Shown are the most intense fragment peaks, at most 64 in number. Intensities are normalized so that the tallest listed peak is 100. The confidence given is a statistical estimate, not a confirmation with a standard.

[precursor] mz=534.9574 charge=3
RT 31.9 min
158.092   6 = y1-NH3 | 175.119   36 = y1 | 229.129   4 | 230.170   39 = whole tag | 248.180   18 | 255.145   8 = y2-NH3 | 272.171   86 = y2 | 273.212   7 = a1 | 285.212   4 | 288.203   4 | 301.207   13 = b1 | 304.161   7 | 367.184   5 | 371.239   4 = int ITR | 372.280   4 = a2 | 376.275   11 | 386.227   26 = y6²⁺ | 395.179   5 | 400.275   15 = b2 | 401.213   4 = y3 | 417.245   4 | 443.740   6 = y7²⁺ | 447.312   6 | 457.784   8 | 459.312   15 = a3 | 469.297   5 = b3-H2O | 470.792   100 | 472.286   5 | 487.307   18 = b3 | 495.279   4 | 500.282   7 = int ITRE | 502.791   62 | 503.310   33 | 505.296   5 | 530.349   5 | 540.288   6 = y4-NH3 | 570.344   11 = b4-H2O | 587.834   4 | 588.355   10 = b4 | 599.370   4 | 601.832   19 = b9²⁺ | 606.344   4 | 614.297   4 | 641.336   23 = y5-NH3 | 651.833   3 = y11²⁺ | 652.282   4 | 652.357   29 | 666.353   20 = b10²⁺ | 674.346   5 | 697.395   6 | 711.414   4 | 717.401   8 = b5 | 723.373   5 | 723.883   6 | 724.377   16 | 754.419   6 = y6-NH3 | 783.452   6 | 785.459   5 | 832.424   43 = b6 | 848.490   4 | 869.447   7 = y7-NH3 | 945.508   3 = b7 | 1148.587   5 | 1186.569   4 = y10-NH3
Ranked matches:
  [TMT6plex]-AVSTEDITREPR (prob. 99%)
PTMs: a TMT 6/10/11-plex tag on the N-terminus | Monoisotopic mass: 1601.8576 Da | Precursor mass error: -4.5 ppm | Explained intensity: 53% | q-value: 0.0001

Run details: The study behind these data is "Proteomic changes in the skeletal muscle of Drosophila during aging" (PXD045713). The sample was taken from Drosophila melanogaster. Sample details: run type: fraction series; strain: w1118; material: thorax (skeletal muscle), male; mixed conditions: age 1 week and 8 weeks; fraction: 6. The sample was digested using trypsin. For these measurements the instrument was Orbitrap Fusion and fragmentation was done by HCD.